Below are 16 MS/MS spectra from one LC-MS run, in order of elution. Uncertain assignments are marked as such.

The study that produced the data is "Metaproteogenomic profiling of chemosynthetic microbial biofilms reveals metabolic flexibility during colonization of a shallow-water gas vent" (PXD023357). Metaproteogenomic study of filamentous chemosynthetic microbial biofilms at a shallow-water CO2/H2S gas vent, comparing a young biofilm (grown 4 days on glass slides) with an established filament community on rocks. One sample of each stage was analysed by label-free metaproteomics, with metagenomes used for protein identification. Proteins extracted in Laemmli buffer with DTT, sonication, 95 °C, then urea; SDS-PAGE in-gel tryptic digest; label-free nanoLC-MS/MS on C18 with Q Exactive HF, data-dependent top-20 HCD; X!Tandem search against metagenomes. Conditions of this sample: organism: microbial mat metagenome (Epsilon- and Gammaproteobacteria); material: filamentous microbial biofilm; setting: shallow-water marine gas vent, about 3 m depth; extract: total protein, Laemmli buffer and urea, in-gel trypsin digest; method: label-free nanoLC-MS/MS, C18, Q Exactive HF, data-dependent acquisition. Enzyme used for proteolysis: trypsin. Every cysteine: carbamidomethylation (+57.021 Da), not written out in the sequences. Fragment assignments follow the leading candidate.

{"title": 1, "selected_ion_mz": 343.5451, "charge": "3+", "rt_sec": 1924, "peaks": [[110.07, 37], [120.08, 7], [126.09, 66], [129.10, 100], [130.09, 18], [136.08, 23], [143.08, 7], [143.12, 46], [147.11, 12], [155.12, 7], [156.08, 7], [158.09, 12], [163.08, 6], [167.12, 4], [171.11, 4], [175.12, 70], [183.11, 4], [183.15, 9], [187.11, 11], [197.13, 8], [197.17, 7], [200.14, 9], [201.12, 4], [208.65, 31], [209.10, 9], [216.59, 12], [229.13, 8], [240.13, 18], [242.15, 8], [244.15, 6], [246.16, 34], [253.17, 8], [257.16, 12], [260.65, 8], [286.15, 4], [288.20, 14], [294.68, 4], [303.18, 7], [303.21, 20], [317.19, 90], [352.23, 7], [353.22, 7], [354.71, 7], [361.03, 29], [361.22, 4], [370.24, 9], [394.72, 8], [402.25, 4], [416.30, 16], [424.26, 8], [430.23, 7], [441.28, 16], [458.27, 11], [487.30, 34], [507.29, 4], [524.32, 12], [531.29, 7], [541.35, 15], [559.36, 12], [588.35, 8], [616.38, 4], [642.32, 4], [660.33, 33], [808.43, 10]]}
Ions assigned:
175.12,y1
303.18,y2
487.30,y4
244.15,y4²⁺
588.35,y5
294.68,y5²⁺
441.28,b4
158.09,y1-NH3
286.15,y2-NH3
424.26,b4-NH3
524.32,b5-H2O
Leading candidate: KLAQTALQR (confidence 55%); KLQATALQR (confidence 10%); another sequence or form (confidence 35%)

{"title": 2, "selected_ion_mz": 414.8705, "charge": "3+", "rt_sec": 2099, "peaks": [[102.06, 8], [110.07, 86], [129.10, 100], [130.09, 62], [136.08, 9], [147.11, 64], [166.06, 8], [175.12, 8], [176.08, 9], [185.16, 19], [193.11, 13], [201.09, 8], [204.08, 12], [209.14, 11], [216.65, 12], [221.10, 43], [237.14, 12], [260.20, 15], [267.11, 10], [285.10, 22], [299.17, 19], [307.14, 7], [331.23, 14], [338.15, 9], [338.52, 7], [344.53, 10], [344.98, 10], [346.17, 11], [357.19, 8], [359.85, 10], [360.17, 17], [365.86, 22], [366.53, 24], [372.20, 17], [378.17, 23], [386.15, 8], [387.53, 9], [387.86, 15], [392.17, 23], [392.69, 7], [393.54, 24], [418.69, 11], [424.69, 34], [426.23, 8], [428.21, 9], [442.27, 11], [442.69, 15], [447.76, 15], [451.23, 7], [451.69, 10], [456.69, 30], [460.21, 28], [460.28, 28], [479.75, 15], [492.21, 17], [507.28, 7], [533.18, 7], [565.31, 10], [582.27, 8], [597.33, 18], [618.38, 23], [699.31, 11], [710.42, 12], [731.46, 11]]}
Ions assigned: none
Leading candidate: no peptide assigned

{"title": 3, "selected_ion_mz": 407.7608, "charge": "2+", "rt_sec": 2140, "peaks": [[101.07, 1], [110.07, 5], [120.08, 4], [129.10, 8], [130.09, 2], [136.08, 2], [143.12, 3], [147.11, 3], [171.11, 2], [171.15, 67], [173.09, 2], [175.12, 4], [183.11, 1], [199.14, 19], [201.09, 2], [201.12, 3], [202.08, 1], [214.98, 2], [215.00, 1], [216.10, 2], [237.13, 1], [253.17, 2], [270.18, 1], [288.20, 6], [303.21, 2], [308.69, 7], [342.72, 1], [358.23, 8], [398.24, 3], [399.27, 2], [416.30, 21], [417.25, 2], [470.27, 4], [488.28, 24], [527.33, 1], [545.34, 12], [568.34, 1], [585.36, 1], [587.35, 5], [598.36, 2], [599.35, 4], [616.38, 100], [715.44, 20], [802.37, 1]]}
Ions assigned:
175.12,y1
288.20,y2
416.30,y3
545.34,y4
616.38,y5
308.69,y5²⁺
715.44,y6
358.23,y6²⁺
199.14,b2
270.18,b3
399.27,y3-NH3
527.33,y4-H2O
598.36,y5-H2O
599.35,y5-NH3
171.15,a2
143.12,int(VA-CO)
171.11,int(VA)
173.09,int(AE-CO)
201.09,int(AE)
Leading candidate: VVAEKIR (confidence 45%); VVAEKLR (confidence 45%)

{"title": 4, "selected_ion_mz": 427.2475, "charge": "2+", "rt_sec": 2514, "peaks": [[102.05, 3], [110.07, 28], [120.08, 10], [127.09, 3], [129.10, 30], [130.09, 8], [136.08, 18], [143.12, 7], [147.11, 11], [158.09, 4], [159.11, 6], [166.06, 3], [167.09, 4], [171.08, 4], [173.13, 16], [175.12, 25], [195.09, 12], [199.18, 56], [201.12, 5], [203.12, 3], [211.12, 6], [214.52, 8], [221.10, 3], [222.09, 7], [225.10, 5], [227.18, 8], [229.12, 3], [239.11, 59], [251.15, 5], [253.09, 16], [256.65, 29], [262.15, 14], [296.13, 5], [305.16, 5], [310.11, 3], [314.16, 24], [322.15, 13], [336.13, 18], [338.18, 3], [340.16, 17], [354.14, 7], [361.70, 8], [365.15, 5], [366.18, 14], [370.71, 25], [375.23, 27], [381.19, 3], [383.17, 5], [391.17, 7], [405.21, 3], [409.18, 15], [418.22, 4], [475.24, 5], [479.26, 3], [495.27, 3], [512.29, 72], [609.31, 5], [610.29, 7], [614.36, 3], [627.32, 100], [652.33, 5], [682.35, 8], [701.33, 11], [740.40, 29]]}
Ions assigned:
175.12,y1
262.15,y2
375.23,y3
512.29,y4
256.65,y4²⁺
627.32,y5
314.16,y5²⁺
740.40,y6
370.71,y6²⁺
227.18,b2
479.26,b4
158.09,y1-NH3
495.27,y4-NH3
609.31,y5-H2O
610.29,y5-NH3
305.16,y5-H2O²⁺
361.70,y6-H2O²⁺
199.18,a2
173.13,int(LS-CO)
201.12,int(LS)
225.10,int(DH-CO)
229.12,int(LD)
251.15,int(HL)
253.09,int(DH)
338.18,int(HLS)
366.18,int(LDH)
110.07,imm(H)
Leading candidate: ILDHLSR (confidence 95%)
Bonds covered: 6 of 6; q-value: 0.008; Order not fixed by the main ion series: none

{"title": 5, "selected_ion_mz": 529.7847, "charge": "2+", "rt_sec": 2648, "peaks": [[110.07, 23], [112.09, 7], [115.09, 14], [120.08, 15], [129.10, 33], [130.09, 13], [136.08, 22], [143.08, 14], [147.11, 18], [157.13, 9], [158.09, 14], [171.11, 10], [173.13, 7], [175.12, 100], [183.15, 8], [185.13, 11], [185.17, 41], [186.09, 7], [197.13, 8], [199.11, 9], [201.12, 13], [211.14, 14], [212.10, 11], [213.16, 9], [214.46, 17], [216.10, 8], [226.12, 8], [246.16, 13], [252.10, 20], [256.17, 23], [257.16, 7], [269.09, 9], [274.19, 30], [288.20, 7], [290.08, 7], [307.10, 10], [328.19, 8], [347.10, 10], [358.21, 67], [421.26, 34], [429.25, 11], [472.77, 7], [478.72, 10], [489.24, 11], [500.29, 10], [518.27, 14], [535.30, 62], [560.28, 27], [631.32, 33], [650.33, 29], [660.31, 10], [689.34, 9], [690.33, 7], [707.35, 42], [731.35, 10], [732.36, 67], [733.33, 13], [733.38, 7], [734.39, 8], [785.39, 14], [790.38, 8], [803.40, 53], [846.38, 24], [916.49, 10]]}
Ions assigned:
175.12,y1
560.28,y4
631.32,y5
732.36,y6
803.40,y7
916.49,y8
143.08,b2
256.17,b3
158.09,y1-NH3
785.39,y7-H2O
115.09,a2
112.09,imm(R-NH3)
Leading candidate: AALATAEQQR (confidence 90%)
Bonds covered: 6 of 9; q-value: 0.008; Order not fixed by the main ion series: E7-Q9
Probably mixed in: VLDACAAPGGK (2+), giving y1 147.11, b2 213.16, b3 328.19, y4 358.21, y5 429.25, y6 500.29, y7 660.31, y8 731.35, y9 846.38

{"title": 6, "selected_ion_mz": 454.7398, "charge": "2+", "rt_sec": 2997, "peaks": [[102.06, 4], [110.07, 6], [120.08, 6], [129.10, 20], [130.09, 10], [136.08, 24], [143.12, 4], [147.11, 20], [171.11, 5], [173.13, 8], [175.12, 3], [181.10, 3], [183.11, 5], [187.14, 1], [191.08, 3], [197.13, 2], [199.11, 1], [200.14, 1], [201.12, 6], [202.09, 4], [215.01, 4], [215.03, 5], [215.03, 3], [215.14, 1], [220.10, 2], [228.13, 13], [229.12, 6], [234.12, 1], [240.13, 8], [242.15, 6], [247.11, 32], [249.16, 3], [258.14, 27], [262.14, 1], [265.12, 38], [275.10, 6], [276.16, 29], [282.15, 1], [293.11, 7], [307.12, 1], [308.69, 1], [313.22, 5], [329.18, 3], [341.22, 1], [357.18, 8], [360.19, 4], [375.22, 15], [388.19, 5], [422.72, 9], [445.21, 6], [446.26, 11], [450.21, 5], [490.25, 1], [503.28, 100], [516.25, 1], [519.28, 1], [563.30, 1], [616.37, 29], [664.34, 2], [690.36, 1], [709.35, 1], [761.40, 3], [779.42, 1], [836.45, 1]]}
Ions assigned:
147.11,y1
276.16,y2
375.22,y3
446.26,y4
503.28,y5
616.37,y6
308.69,y6²⁺
779.42,y7
293.11,b2
129.10,y1-H2O
130.09,y1-NH3
258.14,y2-H2O
275.10,b2-H2O
388.19,b3-H2O
445.21,b4-H2O
516.25,b5-H2O
102.06,a1
265.12,a2
143.12,int(IG-CO)
171.11,int(IG)
201.12,int(VE-CO)
228.13,int(GAV)
229.12,int(VE)
242.15,int(IGA)
341.22,int(IGAV)
357.18,int(GAVE)
136.08,imm(Y)
Leading candidate: EYIGAVEK (confidence 99%)
Bonds covered: 7 of 7; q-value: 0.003; Order not fixed by the main ion series: none

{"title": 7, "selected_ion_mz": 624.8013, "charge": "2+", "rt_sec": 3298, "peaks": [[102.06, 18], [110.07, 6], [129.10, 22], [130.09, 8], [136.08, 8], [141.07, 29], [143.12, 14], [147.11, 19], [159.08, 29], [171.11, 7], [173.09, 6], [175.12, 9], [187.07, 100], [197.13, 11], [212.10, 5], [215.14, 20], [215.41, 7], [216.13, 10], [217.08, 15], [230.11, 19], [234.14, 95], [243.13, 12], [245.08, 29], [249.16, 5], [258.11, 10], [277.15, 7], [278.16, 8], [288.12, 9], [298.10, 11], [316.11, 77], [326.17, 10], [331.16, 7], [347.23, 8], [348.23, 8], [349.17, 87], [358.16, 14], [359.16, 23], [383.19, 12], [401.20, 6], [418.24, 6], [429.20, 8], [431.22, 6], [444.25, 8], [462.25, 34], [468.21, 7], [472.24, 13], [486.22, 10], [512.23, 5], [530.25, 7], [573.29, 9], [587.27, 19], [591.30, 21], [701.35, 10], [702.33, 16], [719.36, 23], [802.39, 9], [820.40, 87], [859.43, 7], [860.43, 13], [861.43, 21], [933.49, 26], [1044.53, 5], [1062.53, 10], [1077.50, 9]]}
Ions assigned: none
Leading candidate: not identified

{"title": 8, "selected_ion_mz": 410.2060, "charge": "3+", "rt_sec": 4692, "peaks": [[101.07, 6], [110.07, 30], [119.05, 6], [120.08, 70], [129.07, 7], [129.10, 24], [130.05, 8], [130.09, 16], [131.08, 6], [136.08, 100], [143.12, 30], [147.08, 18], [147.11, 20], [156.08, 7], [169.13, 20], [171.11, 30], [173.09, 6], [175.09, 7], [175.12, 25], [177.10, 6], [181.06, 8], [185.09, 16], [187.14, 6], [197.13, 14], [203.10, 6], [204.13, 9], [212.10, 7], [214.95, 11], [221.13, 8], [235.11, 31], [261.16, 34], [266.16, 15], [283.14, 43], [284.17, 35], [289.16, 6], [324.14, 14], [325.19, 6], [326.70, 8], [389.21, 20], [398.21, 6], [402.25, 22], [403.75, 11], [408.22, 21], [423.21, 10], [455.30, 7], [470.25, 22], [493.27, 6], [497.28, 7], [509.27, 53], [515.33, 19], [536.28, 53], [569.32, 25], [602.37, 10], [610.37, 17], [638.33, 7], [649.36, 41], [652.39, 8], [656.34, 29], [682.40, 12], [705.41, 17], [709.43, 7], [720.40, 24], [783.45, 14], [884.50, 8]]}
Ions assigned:
175.12,y1
289.16,y2
402.25,y3
515.33,y4
652.39,y5
326.70,y5²⁺
493.27,y8²⁺
101.07,a1
110.07,imm(H)
120.08,imm(F)
Leading candidate: QDGFEHILNR (confidence 85%); another sequence or form (confidence 15%)
Bonds covered: 6 of 9; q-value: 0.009; Order not fixed by the main ion series: Q1-D2, G3-E5

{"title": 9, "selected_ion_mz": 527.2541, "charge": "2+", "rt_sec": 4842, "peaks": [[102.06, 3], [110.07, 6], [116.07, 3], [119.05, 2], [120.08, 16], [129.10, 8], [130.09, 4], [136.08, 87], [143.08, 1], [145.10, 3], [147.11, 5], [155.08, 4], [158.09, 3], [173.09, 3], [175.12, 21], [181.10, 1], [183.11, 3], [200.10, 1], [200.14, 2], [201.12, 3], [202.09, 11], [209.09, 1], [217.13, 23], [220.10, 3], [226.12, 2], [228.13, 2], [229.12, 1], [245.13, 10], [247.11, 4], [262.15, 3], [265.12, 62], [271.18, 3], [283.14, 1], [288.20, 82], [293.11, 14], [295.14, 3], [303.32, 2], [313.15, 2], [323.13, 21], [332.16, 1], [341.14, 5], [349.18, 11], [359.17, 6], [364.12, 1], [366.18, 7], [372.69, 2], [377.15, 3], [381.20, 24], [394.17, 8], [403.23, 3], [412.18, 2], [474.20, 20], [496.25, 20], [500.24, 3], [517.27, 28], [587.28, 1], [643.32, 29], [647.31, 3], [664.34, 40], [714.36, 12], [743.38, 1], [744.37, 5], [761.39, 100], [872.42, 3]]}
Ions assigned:
175.12,y1
288.20,y2
403.23,y3
517.27,y4
664.34,y5
761.39,y6
381.20,y6²⁺
293.11,b2
158.09,y1-NH3
271.18,y2-NH3
500.24,y4-NH3
647.31,y5-NH3
743.38,y6-H2O
744.37,y6-NH3
372.69,y6-NH3²⁺
872.42,y7-H2O
265.12,a2
201.12,int(DI-CO)
217.13,int(PF-CO)
229.12,int(DI)
245.13,int(PF)
359.17,int(PFN)
377.15,int(FND)
474.20,int(PFND)
587.28,int(PFNDI)
102.06,imm(E)
120.08,imm(F)
136.08,imm(Y)
Leading candidate: YEPFNDIR (confidence 98%)
Bonds covered: 6 of 7; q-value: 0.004; Order not fixed by the main ion series: Y1-E2

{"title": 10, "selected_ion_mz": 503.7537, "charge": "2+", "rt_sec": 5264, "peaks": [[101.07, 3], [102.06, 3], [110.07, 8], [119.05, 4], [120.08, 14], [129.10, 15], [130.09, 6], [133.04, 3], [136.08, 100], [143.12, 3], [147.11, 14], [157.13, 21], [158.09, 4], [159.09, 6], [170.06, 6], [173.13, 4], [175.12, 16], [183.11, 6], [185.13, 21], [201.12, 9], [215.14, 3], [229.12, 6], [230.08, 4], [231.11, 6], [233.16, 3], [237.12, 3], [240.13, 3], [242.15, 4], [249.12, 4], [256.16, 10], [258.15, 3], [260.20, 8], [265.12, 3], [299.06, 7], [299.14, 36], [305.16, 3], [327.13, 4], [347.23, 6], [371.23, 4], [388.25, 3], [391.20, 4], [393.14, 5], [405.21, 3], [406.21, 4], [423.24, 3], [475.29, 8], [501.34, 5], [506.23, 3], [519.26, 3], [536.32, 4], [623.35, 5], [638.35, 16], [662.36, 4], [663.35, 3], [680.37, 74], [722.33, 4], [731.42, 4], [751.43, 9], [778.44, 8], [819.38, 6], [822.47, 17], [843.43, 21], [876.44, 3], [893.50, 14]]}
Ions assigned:
175.12,y1
423.24,y3
536.32,y4
623.35,y5
680.37,y6
843.43,y7
327.13,b2
158.09,y1-NH3
305.16,y2-NH3
406.21,y3-NH3
662.36,y6-H2O
663.35,y6-NH3
299.14,a2
173.13,int(SL-CO)
183.11,int(SL-H2O)
201.12,int(SL)
215.14,int(LT)
231.11,int(TF-H2O)
240.13,int(GSL-H2O)
249.12,int(TF)
258.15,int(GSL)
120.08,imm(F)
136.08,imm(Y)
Leading candidate: YYGSLTFR (confidence 98%)
Bonds covered: 6 of 7; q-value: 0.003; Order not fixed by the main ion series: T6-F7

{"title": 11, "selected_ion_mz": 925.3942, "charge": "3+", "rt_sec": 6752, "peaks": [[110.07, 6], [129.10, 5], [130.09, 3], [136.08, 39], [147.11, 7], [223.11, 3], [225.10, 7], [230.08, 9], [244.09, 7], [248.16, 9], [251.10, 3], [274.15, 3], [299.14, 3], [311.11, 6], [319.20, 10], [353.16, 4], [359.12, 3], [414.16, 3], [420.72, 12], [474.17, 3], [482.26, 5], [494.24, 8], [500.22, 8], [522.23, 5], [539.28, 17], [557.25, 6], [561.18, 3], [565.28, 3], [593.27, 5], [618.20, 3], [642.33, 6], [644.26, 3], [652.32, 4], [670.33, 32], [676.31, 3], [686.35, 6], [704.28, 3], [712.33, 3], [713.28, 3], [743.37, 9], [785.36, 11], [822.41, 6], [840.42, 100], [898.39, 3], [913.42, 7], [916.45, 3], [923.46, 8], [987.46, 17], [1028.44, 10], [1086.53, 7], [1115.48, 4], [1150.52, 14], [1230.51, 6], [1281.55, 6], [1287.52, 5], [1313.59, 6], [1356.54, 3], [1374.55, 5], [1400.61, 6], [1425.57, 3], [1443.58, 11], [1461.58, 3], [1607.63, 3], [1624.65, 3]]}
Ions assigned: none
Leading candidate: unassigned

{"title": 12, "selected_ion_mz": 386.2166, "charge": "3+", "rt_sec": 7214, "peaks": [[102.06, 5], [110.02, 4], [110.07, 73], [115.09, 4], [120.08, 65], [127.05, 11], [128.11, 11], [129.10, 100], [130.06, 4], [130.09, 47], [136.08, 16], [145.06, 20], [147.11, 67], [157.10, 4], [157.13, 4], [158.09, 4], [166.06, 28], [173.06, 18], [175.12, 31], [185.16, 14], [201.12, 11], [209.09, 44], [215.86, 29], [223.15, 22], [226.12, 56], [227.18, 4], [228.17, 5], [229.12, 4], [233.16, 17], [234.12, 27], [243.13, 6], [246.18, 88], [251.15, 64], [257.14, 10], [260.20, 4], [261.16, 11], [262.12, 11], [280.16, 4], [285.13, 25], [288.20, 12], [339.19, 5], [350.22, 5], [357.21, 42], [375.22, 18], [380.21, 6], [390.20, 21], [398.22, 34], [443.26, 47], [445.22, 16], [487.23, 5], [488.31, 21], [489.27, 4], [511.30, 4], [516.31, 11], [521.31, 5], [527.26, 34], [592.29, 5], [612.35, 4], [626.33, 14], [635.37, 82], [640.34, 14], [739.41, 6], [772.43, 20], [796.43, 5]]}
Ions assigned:
147.11,y1
246.18,y2
375.22,y3
488.31,y4
635.37,y5
772.43,y6
443.26,y7²⁺
521.31,y9²⁺
173.06,b2
129.10,y1-H2O
130.09,y1-NH3
228.17,y2-H2O
357.21,y3-H2O
145.06,a2
157.10,int(GV)
201.12,int(EV-CO)
223.15,int(LH-CO)
229.12,int(EV)
233.16,int(FI-CO)
243.13,int(IE)
251.15,int(LH)
257.14,int(HF-CO)
261.16,int(FI)
285.13,int(HF)
350.22,int(VLH)
390.20,int(FIE)
398.22,int(LHF)
489.27,int(FIEV)
511.30,int(LHFI)
527.26,int(HFIE)
102.06,imm(E)
110.07,imm(H)
120.08,imm(F)
Leading candidate: DGVLHFIEVK (confidence 99%)
Bonds covered: 9 of 9; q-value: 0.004; Order not fixed by the main ion series: none

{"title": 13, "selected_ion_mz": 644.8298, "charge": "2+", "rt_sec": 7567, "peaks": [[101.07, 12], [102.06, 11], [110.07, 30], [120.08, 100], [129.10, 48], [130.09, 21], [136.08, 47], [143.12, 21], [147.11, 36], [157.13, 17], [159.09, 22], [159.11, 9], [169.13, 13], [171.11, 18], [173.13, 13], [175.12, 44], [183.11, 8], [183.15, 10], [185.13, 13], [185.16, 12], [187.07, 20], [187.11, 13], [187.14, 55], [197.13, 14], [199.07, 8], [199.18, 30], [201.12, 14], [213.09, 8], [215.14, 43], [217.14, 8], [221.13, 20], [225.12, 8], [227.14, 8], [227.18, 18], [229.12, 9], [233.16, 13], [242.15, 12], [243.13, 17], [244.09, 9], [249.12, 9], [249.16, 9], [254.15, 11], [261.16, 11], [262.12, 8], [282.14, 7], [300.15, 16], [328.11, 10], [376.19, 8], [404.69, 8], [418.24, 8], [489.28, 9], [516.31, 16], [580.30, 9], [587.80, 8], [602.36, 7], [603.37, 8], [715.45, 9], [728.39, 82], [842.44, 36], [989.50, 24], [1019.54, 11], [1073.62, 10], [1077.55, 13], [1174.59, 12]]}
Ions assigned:
175.12,y1
516.31,y4
728.39,y6
842.44,y7
989.50,y8
187.07,b2
300.15,b3
282.14,b3-H2O
102.06,a1
120.08,imm(F)
Leading candidate: EGLFNPDEVIR (confidence 95%)
Bonds covered: 6 of 10; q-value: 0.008; Order not fixed by the main ion series: E1-G2, P6-D7, E8-I10

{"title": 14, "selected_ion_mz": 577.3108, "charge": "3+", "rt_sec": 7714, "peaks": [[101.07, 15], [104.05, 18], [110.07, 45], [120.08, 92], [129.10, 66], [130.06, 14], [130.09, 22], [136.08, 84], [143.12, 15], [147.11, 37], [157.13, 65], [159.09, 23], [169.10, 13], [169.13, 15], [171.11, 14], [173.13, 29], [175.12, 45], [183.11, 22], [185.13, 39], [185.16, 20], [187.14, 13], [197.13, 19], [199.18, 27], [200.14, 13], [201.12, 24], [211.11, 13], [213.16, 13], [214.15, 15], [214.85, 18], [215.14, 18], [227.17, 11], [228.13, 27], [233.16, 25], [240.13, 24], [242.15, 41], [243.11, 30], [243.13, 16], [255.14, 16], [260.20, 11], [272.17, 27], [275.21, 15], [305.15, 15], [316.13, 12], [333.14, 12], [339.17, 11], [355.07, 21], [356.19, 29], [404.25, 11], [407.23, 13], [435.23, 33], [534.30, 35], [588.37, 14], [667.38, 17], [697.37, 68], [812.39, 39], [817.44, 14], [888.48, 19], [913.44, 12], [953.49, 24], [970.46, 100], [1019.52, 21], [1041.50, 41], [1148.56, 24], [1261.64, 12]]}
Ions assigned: none
Leading candidate: no peptide assigned

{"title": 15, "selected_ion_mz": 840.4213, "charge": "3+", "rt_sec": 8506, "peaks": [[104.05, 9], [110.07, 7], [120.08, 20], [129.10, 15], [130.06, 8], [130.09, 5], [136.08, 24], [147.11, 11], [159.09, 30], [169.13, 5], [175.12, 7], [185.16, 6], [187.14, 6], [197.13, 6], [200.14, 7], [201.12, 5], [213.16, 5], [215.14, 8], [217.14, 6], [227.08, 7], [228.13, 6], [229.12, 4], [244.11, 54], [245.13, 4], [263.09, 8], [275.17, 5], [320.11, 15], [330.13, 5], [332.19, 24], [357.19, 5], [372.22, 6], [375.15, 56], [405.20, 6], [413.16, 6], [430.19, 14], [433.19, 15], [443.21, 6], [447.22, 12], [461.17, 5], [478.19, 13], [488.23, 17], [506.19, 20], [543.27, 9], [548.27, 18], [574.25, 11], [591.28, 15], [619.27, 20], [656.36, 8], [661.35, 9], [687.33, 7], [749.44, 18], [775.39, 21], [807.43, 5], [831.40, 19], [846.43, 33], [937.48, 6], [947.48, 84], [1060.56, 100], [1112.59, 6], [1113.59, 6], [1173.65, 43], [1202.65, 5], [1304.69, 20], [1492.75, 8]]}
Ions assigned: none
Leading candidate: not identified

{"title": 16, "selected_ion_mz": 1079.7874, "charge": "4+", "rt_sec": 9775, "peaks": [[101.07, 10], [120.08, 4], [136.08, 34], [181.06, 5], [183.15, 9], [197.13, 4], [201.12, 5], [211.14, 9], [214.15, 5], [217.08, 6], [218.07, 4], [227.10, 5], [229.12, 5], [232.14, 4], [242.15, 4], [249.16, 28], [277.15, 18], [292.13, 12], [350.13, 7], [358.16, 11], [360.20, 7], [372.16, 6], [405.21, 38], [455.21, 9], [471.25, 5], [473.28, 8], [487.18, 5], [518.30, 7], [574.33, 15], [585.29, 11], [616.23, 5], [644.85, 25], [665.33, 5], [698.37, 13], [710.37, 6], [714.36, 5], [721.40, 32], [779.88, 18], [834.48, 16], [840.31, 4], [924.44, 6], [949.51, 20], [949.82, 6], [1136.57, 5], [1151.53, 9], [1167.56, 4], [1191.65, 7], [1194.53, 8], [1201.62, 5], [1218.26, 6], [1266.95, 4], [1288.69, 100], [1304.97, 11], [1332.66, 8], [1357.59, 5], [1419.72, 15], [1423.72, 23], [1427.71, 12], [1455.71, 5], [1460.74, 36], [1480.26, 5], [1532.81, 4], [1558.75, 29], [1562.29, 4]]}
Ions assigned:
232.14,y2
360.20,y3
473.28,y4
574.33,y5
721.40,y6
834.48,y7
949.51,y8
1288.69,y11
644.85,y11²⁺
1419.72,y12
710.37,y12²⁺
1532.81,y13
1423.72,y24²⁺
1480.26,y25²⁺
277.15,b2
1194.53,b10
1357.59,b11
249.16,a2
183.15,int(IP-CO)
197.13,int(PV)
201.12,int(DI-CO)
211.14,int(IP)
214.15,int(IQ-CO)
217.08,int(TD)
227.10,int(PE)
229.12,int(DI)
242.15,int(IQ)
358.16,int(IED)
455.21,int(PIED)
471.25,int(IEDI)
101.07,imm(Q)
120.08,imm(F)
136.08,imm(Y)
Leading candidate: IYELM[Oxidation]NAVDEYIPEPVRETDKDFLMPIEDIFTIQGR (confidence 90%)
Bonds covered: 14 of 35; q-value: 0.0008; Order not fixed by the main ion series: I1-Y2, E3-E10, P13-F23, P26-E28, G35-R36